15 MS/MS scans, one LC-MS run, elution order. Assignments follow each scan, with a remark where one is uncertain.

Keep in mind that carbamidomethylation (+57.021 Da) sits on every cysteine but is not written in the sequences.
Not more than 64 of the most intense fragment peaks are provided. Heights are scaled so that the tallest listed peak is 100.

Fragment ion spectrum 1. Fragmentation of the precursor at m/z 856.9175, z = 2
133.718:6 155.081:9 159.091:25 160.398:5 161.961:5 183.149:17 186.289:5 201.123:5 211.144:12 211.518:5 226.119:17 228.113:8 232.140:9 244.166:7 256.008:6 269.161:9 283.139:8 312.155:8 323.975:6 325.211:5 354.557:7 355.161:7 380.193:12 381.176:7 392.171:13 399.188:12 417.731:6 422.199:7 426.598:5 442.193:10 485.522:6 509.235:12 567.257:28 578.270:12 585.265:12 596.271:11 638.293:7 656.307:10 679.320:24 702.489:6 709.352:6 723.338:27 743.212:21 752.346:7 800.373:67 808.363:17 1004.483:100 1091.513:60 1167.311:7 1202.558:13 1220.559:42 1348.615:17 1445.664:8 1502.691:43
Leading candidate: LPGPQESPVETSVCGR 0.99
Fragment ions:
  155.08 int(PG)
  183.15 a2
  211.14 b2
  226.12 int(PQ)
  232.14 y2
  283.14 int(GPQ)
  355.16 int(PQE)
  380.19 int(PGPQ)
  392.17 y3
  442.19 int(PQES)
  509.24 int(PGPQE)
  578.27 y5
  596.27 int(PGPQES)
  679.32 y6
  709.35 b7
  723.34 y13^2
  800.37 y15^2
  808.36 y7
  1004.48 y9
  1091.51 y10
  1220.56 y11
  1348.62 y12
  1445.66 y13
  1502.69 y14

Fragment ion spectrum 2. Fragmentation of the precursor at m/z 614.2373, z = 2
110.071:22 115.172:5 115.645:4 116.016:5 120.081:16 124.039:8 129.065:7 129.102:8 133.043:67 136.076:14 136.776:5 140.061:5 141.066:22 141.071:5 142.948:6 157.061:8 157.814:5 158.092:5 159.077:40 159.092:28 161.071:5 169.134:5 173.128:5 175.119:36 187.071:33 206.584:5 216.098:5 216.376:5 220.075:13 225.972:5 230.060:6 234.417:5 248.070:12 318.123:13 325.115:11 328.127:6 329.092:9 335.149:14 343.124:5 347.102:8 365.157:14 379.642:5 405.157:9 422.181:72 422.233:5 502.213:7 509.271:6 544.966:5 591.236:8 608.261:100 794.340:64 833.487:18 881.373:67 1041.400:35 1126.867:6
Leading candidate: GECSWWSCR 0.99
Fragment ions:
  133.04 C(cam) immonium
  158.09 y1-NH3
  159.08 a2
  159.09 W immonium
  175.12 y1
  187.07 b2
  220.08 int(CS-CO)
  230.06 int(CS-H2O)
  248.07 int(CS)
  318.12 y2-NH3
  329.09 b3-H2O
  335.15 y2
  347.10 b3
  405.16 y3-NH3
  422.18 y3
  591.24 y4-NH3
  608.26 y4
  794.34 y5
  881.37 y6
  1041.40 y7

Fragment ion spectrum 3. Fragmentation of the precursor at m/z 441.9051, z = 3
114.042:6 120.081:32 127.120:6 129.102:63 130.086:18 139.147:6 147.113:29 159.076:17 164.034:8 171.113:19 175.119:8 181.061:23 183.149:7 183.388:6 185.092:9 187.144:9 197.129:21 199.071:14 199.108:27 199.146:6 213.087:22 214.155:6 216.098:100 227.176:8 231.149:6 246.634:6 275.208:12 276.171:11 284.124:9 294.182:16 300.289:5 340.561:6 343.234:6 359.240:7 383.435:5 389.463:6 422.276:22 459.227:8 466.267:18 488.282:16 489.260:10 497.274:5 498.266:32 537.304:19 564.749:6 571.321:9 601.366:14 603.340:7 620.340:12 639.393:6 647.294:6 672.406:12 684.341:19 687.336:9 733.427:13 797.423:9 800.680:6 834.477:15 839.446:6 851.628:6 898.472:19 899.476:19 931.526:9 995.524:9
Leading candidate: SQLPTIM(ox)DFKK 0.99
Fragment ions:
  120.08 F immonium
  129.10 y1-H2O
  130.09 y1-NH3
  147.11 y1
  199.07 b2-NH3
  216.10 b2
  275.21 y2
  422.28 y3
  459.23 int(PTIM(ox))
  466.27 y8-CH4SO^2
  489.26 y8-H2O^2
  498.27 y8^2
  537.30 y4
  620.34 y5-CH4SO
  684.34 y5
  733.43 y6-CH4SO
  797.42 y6
  834.48 y7-CH4SO
  898.47 y7
  899.48 y7+i
  931.53 y8-CH4SO
  995.52 y8

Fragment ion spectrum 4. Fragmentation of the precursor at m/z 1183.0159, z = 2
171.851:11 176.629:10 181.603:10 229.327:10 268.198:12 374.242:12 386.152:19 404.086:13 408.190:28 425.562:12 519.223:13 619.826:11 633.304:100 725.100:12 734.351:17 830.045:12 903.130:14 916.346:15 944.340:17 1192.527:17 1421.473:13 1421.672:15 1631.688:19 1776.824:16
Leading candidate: STEEAECHPYGWALTPQCTK 0.60
Fragment ions:
  386.15 int(PQC)
  408.19 y3
  519.22 y4-NH3
  633.30 y5
  734.35 y6
  916.35 a8
  944.34 b8
  1421.67 y12
  1631.69 b14

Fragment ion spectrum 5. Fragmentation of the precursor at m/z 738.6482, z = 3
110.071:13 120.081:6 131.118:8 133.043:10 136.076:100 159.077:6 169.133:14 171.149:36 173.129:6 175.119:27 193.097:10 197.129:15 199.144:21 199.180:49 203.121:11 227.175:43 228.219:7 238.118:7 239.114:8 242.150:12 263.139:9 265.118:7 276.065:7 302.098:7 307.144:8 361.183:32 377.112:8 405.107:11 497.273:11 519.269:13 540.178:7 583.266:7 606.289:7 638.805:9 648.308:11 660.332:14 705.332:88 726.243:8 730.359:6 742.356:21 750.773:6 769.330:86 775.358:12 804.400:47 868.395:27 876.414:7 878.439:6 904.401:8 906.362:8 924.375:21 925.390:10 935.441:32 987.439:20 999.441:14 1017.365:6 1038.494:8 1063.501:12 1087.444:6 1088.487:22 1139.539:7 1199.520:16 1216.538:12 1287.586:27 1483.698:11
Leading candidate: VVYTCDEGYQMVGEM(ox)NFR 0.90
Fragment ions:
  120.08 F immonium
  133.04 C(cam) immonium
  136.08 Y immonium
  171.15 a2
  175.12 y1
  199.14 b2
  302.10 int(DEG)
  377.11 int(TCD)
  405.11 int(CDE)
  519.27 y4-CH4SO
  540.18 int(YTCD)
  583.27 y4
  648.31 y5-CH4SO
  705.33 y6-CH4SO
  769.33 y6
  804.40 y7-CH4SO
  868.40 y7
  906.36 b8-H2O
  924.38 b8
  935.44 y8-CH4SO
  999.44 y8
  1063.50 y9-CH4SO
  1087.44 b9

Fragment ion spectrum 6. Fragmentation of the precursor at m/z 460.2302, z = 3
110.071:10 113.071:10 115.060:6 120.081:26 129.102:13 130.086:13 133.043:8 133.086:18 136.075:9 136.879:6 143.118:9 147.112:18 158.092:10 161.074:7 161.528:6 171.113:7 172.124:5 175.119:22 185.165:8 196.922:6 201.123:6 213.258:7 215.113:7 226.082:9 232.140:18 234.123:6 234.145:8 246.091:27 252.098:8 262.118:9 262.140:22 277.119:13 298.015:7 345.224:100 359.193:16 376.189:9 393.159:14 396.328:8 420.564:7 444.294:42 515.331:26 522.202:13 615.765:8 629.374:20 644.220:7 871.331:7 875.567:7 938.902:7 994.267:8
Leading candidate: MNFEVENAVLGR 0.99
Fragment ions:
  120.08 F immonium
  143.12 int(AV-CO)
  158.09 y1-NH3
  171.11 int(AV)
  175.12 y1
  215.11 y2-NH3
  232.14 y2
  234.12 int(NF-CO)
  246.09 b2
  262.12 int(NF)
  277.12 int(FE)
  345.22 y3
  376.19 int(FEV)
  393.16 b3
  444.29 y4
  515.33 y5
  522.20 b4
  629.37 y6

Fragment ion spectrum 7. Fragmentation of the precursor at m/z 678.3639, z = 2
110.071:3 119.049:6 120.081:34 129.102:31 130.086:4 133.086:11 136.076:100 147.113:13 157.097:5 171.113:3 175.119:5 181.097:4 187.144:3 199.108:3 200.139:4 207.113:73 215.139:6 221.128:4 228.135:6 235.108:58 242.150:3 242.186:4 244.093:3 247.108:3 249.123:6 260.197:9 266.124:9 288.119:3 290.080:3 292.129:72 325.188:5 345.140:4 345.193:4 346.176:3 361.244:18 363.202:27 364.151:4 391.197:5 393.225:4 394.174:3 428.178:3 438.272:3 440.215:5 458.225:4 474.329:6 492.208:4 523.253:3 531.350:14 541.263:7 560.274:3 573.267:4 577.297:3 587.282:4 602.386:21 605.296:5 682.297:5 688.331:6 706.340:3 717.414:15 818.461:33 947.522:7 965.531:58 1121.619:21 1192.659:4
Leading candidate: YAGVFTDAGLTLK 0.99
Fragment ions:
  120.08 F immonium
  129.10 y1-H2O
  130.09 y1-NH3
  136.08 Y immonium
  147.11 y1
  157.10 int(GV)
  171.11 int(GL)
  187.14 int(LT-CO)
  207.11 a2
  215.14 int(LT)
  221.13 int(FT-CO)
  228.14 int(AGV)
  235.11 b2
  242.15 int(AGL)
  242.19 y2-H2O
  244.09 int(DAG)
  249.12 int(FT)
  260.20 y2
  288.12 int(TDA)
  292.13 b3
  345.14 int(TDAG)
  361.24 y3
  363.20 a4
  364.15 int(FTD)
  391.20 b4
  474.33 y4
  531.35 y5
  602.39 y6
  717.41 y7
  818.46 y8
  947.52 y9-H2O
  965.53 y9
  1121.62 y11
  1192.66 y12

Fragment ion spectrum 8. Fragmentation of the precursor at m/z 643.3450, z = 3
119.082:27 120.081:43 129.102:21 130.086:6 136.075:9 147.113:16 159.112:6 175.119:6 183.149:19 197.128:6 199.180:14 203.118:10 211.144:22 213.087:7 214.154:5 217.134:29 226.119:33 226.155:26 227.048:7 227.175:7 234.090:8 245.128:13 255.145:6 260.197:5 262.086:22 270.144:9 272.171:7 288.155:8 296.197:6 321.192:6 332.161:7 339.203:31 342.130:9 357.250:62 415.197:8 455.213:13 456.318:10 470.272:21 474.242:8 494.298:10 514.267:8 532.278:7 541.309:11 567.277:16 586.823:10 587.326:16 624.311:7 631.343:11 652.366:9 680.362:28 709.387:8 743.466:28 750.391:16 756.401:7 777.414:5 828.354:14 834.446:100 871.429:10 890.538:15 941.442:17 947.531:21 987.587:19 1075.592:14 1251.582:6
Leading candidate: TCPKPDELPFSTVVPLK 0.99
Fragment ions:
  120.08 F immonium
  129.10 y1-H2O
  130.09 y1-NH3
  147.11 y1
  234.09 a2
  260.20 y2
  262.09 b2
  270.14 int(STV-H2O)
  288.16 int(STV)
  296.20 int(VVP)
  332.16 int(PFS)
  342.13 int(PDE)
  357.25 y3
  455.21 int(PDEL)
  456.32 y4
  494.30 y9^2
  532.28 int(PFSTV)
  567.28 int(PKPDE)
  631.34 int(PFSTVV)
  680.36 int(PKPDEL)
  743.47 y7
  828.35 b7
  890.54 y8
  941.44 b8
  987.59 y9

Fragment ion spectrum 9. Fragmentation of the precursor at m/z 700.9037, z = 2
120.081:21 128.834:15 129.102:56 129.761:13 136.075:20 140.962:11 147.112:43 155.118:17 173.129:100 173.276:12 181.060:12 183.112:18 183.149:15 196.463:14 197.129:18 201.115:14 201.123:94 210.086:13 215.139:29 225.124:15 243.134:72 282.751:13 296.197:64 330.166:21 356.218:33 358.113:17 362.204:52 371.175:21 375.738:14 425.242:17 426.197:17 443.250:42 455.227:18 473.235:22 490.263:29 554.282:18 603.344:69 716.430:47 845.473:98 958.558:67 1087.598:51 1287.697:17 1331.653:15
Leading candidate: LSLEIEILQTNK 0.99
Fragment ions:
  129.10 y1-H2O
  147.11 y1
  173.13 a2
  183.11 b2-H2O
  201.12 b2
  215.14 int(LE-CO)
  225.12 int(LE-H2O)
  243.13 int(LE)
  296.20 b3-H2O
  330.17 int(SLE)
  356.22 int(LEI)
  362.20 y3
  425.24 b4-H2O
  443.25 b4
  473.24 y4-NH3
  490.26 y4
  603.34 y5
  716.43 y6
  845.47 y7
  958.56 y8
  1087.60 y9

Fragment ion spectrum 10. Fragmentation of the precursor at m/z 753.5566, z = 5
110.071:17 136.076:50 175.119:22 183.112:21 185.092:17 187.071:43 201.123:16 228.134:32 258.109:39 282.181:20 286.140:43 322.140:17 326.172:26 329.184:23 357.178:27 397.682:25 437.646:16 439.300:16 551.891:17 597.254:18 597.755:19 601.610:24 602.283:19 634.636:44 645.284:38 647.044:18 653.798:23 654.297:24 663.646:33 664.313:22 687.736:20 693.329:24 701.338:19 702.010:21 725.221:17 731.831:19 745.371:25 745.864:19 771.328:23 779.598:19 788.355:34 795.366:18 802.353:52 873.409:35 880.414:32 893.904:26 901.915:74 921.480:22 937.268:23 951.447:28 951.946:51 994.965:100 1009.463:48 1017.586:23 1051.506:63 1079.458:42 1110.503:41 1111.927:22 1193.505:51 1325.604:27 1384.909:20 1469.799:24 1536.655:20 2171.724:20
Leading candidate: GMVRDENYNNLADAVISVGGINHDVTSGAHGDYFR 0.90
Fragment ions:
  110.07 H immonium
  136.08 Y immonium
  175.12 y1
  183.11 int(IS-H2O)
  187.07 int(AD)
  201.12 int(IS)
  228.13 int(NL)
  258.11 int(ADA)
  286.14 int(DAV)
  357.18 int(ADAV)
  397.68 y6^2
  597.25 b10^2
  597.76 b10^2+i
  601.61 y17^3
  634.64 y18^3
  645.28 b11-NH3^2
  653.80 b11^2
  654.30 b11^2+i
  663.65 y19^3
  701.34 y20^3
  788.36 y14^2
  802.35 b7
  873.41 y16^2
  901.92 y17^2
  951.45 y18^2
  951.95 y18^2+i
  994.97 y19^2
  1009.46 y9
  1051.51 y20^2
  1079.46 b9
  1110.50 y10
  1193.51 b10

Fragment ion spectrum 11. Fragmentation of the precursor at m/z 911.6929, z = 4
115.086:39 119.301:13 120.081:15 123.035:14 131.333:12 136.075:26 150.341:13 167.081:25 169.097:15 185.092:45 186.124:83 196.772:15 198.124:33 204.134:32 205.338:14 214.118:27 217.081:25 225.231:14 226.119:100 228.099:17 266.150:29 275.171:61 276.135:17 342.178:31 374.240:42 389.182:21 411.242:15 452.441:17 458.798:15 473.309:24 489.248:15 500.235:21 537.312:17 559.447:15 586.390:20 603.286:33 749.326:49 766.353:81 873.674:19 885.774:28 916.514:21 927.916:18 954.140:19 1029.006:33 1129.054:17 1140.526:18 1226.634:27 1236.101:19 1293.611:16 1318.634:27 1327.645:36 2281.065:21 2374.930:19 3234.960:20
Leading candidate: NVQFNYPQPSVTDVTQNSFHNYFGGSEIVVAGK 0.90
Fragment ions:
  120.08 F immonium
  136.08 Y immonium
  167.08 int(PS-H2O)
  185.09 int(PS)
  186.12 a2
  198.12 int(PQ-CO)
  204.13 y2
  214.12 b2
  217.08 int(TD)
  226.12 int(PQ)
  275.17 y3
  276.14 int(QF)
  342.18 b3
  374.24 y4
  389.18 int(YPQ)
  473.31 y5
  489.25 b4
  500.24 int(PSVTD)
  586.39 y6
  603.29 b5
  749.33 b6-NH3
  766.35 b6
  916.51 y10
  1226.63 y12
  1318.63 y25-NH3^2

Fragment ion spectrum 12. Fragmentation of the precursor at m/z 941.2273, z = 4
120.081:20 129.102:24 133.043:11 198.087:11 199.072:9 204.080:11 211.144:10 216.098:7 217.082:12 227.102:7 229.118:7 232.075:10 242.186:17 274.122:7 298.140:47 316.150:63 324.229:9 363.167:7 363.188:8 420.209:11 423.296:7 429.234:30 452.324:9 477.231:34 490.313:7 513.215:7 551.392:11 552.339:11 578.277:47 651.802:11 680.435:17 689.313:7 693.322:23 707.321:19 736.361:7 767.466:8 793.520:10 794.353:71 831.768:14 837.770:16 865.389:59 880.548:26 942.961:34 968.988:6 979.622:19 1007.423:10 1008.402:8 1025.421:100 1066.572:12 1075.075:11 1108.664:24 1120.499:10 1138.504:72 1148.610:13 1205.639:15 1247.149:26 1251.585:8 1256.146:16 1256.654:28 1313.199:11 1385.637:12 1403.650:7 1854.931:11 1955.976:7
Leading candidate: DTVIKPLLVEPEGIEREETFNTLLCASETGGSEK 0.99
Fragment ions:
  120.08 F immonium
  129.10 y1-H2O
  133.04 C(cam) immonium
  198.09 int(NT-H2O)
  199.07 b2-H2O
  204.08 int(CA-CO)
  211.14 int(PL)
  216.10 int(NT)
  217.08 b2
  227.10 int(EP)
  229.12 int(VE)
  232.08 int(CA)
  242.19 int(IK)
  274.12 int(LC)
  298.14 b3-H2O
  316.15 b3
  324.23 int(PLL)
  363.17 int(TFN)
  363.19 y3
  420.21 y4
  423.30 int(PLLV)
  429.23 b4
  452.32 int(IKPL)
  477.23 y5
  490.31 b9^2
  513.22 y10^2
  552.34 int(PLLVE)
  578.28 y6
  689.31 y7-H2O
  707.32 y7
  767.47 b7
  794.35 y8
  837.77 b22^3
  865.39 y9
  880.55 b8
  979.62 b9
  1008.40 y10-NH3
  1025.42 y10
  1075.08 b19^2
  1108.66 b10
  1120.50 y11-H2O
  1138.50 y11
  1148.61 b20^2
  1205.64 b21^2
  1247.15 b22-H2O^2
  1251.59 y12
  1256.15 b22^2
  1256.65 b22^2+i

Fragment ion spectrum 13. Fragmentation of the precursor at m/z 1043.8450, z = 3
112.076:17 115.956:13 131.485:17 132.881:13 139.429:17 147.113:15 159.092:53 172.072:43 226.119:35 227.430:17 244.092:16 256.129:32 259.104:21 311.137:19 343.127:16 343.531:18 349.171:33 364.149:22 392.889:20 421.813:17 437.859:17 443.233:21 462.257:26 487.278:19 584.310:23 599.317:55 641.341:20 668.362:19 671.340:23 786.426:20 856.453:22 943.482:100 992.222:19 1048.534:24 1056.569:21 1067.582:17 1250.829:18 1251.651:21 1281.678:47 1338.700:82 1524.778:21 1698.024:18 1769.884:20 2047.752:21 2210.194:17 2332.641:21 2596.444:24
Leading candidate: GNSPASEGLLTFDASSAWGPQISASVHLDSK 0.90
Fragment ions:
  147.11 y1
  159.09 W immonium
  172.07 b2
  226.12 int(PQ)
  256.13 int(SPA)
  259.10 b3
  349.17 y3
  364.15 int(TFD)
  462.26 y4
  599.32 y5
  641.34 y12^2
  856.45 y8
  943.48 y9
  1056.57 y10
  1281.68 y12
  1338.70 y13
  1524.78 y14
  1769.88 y17

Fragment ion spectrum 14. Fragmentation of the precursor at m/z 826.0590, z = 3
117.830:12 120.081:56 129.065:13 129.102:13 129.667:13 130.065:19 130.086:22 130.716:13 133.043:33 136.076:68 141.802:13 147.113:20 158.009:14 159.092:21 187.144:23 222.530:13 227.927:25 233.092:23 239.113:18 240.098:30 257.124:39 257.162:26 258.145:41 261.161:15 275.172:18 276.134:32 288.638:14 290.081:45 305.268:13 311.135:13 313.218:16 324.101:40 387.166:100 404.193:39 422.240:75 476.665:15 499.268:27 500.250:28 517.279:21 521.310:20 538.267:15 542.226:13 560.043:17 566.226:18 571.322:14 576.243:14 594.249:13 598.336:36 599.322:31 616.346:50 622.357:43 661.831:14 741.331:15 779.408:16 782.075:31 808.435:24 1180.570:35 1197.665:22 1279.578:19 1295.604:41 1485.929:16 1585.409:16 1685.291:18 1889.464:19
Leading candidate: QQFLVYCEIDGSGNGWTVFQK 0.99
Fragment ions:
  120.08 F immonium
  129.10 y1-H2O
  130.09 y1-NH3
  133.04 C(cam) immonium
  136.08 Y immonium
  147.11 y1
  159.09 W immonium
  239.11 b2-H2O
  240.10 b2-NH3
  257.12 b2
  257.16 y2-H2O
  258.15 y2-NH3
  261.16 y4^2
  275.17 y2
  276.13 int(QF)
  290.08 int(CE)
  324.10 int(YC)
  387.17 b3-NH3
  404.19 b3
  422.24 y3
  499.27 b4-H2O
  500.25 b4-NH3
  517.28 b4
  521.31 y4
  566.23 int(YCEI)
  598.34 b5-H2O
  599.32 b5-NH3
  616.35 b5
  622.36 y5
  779.41 b6
  808.44 y6
  1180.57 y11
  1279.58 b10-NH3
  1295.60 y12

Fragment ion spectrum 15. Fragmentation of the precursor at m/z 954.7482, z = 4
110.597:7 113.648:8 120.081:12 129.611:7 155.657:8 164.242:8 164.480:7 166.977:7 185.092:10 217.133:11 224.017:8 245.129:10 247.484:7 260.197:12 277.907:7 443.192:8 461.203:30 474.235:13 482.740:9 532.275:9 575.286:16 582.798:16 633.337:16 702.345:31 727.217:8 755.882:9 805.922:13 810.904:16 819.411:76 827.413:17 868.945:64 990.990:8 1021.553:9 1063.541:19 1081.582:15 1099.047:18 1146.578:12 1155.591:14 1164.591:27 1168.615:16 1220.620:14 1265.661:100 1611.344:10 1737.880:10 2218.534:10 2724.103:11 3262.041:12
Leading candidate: RNNQNSIHVTPTFQVPFTDLQIPSYTLDLSEIK 0.90
Fragment ions:
  120.08 F immonium
  185.09 int(PS)
  217.13 int(PF-CO)
  245.13 int(PF)
  260.20 y2
  461.20 int(PFTD)
  474.24 int(PTFQ)
  482.74 b8^2
  532.28 b9^2
  582.80 b10^2
  633.34 y11^2
  702.35 int(PFTDLQ)
  810.90 b14-NH3^2
  819.41 b14^2
  827.41 b7
  868.95 b15^2
  1063.54 b9
  1081.58 y9
  1099.05 b19^2
  1146.58 b10-H2O
  1155.59 b20^2
  1164.59 b10
  1168.62 y10
  1220.62 y32^3
  1265.66 y11

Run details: For digestion, trypsin was used. Mass spectrometer used: Q Exactive.